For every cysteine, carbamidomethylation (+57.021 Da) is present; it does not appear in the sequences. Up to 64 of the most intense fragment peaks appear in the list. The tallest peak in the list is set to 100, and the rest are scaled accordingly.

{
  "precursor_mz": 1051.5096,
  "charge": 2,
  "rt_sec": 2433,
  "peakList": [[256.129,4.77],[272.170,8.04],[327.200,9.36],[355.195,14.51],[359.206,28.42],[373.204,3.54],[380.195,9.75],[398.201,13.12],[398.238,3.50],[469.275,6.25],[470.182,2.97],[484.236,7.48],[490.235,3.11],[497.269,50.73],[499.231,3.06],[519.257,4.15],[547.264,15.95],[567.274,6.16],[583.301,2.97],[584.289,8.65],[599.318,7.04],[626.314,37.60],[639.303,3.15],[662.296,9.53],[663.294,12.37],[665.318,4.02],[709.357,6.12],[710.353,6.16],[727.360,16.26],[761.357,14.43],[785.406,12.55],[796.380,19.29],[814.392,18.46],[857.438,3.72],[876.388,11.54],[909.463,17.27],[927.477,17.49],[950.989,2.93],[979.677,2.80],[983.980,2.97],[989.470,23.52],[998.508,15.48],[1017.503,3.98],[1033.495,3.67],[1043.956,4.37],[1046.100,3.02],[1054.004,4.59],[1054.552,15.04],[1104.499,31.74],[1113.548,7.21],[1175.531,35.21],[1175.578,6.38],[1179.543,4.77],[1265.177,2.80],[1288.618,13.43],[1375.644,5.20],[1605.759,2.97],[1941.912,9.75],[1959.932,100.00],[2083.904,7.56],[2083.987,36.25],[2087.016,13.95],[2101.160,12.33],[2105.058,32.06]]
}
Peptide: AAPSAVETSLADLDVDGMSPR
ID confidence: 99%
Other contenders: none
Intensity explained: 70%
Backbone bonds with an ion: 16 of 20
Source protein: DNA mismatch repair protein MutS (mutS, Q9AC54)
Protein positions: 868-888
Protein's organism: Caulobacter vibrioides
Precursor neutral mass: 2101.005 Da
Assigned peaks:
256.129 int. APS
272.170 y2
355.195 int. PSAV
359.206 y3
373.204 int. TSLA
380.195 b5-H2O
398.201 b5
469.275 a6
484.236 int. PSAVE
490.235 y4
497.269 b6
547.264 y5
626.314 b7
662.296 y6
709.357 b8-H2O
727.360 b8
761.357 y7
796.380 b9-H2O
814.392 b9
876.388 y8
909.463 b10-H2O
927.477 b10
989.470 y9
998.508 b11
1104.499 y10
1113.548 b12
1175.531 y11
1288.618 y12
1375.644 y13
1605.759 y15
1941.912 y19-H2O
1959.932 y19

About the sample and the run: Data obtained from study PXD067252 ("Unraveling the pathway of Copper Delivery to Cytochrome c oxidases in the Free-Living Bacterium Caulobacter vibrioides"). In terms of species, the sample is from Caulobacter vibrioides NA1000. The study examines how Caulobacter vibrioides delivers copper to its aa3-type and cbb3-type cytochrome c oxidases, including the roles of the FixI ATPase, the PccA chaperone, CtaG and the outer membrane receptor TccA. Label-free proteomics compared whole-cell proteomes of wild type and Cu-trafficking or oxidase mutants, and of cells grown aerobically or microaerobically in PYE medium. The sample: strain: NA1000; material: whole cells. Digestion: trypsin. Recorded on timsTOF Pro.